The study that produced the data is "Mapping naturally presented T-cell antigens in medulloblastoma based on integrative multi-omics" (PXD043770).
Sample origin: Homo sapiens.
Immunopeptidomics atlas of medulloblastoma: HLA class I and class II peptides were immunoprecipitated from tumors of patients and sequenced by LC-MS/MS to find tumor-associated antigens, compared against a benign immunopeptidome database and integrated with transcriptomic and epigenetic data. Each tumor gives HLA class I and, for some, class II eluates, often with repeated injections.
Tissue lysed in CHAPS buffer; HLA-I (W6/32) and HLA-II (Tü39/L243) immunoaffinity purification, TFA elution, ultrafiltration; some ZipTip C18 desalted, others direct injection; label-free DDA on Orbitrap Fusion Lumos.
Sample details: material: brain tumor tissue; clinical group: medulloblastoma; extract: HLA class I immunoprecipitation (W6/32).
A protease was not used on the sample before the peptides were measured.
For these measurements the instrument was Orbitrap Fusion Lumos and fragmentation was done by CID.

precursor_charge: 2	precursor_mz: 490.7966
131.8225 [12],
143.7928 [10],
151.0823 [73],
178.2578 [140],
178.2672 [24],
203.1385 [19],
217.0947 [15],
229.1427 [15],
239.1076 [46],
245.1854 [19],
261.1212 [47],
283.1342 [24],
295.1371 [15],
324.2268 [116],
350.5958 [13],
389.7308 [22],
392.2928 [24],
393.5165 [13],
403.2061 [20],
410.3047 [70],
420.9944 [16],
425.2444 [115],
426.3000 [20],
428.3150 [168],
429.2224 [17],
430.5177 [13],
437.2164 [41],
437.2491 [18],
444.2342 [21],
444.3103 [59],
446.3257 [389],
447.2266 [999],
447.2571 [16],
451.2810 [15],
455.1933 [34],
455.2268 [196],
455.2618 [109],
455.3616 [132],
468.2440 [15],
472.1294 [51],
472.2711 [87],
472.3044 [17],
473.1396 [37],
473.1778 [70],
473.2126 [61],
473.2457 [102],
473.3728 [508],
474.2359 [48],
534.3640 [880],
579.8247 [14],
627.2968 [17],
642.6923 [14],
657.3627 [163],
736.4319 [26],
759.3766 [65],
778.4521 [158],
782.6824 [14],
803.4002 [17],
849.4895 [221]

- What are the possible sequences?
  LPLPLPM(ox)AL
Probability correct: 99%

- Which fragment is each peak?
  y4 = 447.2266 | b5 = 534.3640 | b8 = 849.4895 | y6 = 657.3627 | b7 = 778.4521 | b3 = 324.2268 | y2 = 203.1385

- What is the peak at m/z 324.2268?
  Ion: b3. m/z: 324.2268. Corresponds to the first 3 residues (LPL), charge 1+.

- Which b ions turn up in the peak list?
  b3, b5, b7 and b8.

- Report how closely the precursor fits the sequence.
  Since the calculated m/z is 490.7961, the error works out to +1.0 ppm.

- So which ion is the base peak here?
  m/z 447.2266 corresponds to y4, i.e. the last 4 residues (PMAL), charge 1+.